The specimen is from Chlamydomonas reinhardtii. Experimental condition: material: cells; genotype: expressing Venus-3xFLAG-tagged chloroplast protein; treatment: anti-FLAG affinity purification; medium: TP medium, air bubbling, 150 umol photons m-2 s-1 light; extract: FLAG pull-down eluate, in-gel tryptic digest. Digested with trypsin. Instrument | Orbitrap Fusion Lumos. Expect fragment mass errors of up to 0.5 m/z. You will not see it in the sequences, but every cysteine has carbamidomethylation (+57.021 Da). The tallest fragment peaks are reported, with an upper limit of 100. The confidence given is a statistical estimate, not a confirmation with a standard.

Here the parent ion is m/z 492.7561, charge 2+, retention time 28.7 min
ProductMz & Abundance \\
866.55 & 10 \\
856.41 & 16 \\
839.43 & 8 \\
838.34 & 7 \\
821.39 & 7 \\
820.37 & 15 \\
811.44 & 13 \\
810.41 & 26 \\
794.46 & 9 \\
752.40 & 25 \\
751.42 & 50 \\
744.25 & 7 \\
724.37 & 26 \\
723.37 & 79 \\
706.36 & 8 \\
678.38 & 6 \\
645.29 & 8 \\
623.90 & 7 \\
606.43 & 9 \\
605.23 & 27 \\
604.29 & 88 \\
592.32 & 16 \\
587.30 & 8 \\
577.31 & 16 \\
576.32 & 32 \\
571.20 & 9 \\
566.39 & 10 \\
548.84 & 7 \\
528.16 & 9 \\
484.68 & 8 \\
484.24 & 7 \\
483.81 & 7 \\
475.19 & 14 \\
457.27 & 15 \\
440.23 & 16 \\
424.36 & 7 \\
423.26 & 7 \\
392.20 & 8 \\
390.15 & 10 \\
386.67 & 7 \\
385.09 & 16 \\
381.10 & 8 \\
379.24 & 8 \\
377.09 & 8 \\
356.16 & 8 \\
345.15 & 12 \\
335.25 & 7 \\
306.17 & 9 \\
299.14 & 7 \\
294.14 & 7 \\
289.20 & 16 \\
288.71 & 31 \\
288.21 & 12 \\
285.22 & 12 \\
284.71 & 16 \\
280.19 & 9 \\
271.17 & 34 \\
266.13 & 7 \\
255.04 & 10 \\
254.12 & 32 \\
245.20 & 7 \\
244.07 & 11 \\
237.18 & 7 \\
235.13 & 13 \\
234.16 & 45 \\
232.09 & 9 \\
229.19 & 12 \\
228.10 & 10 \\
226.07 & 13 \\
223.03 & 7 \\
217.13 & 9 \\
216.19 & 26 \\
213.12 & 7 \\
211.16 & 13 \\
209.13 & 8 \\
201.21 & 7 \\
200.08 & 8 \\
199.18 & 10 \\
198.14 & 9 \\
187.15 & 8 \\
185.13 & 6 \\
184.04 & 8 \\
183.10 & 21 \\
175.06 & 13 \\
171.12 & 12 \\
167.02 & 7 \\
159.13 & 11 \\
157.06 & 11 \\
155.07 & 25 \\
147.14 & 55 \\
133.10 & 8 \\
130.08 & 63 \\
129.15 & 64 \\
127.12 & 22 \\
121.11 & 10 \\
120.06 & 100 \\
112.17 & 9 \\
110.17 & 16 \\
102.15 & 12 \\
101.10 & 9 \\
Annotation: 120.06 F immonium | 129.15 y1-H2O | 147.14 y1 | 159.13 W immonium | 216.19 y2-H2O | 234.16 y2 | 254.12 b2-NH3 | 271.17 b2 | 381.10 y3 | 440.23 b3-NH3 | 457.27 b3 | 483.81 prec-H2O²⁺ | 528.16 y4 | 587.30 b4-NH3 | 604.29 b4 | 605.23 b4 13C | 751.42 b5 | 752.40 b5 13C | 820.37 b6-H2O | 838.34 b6
Shortlist: {"NRWFFSK": "95%"}
Mods: none; Chemical formula: C48H65N13O10; Calculated mass: 983.4977 Da; Precursor error: -0.1 ppm; Matched intensity: 39%; Protein match: 60S ribosomal protein L27 (CHLRE_17g701650v5, A8IQC1); Protein positions: 126-132; Species: Chlamydomonas reinhardtii; Residues whose order the peaks leave open: N1-R2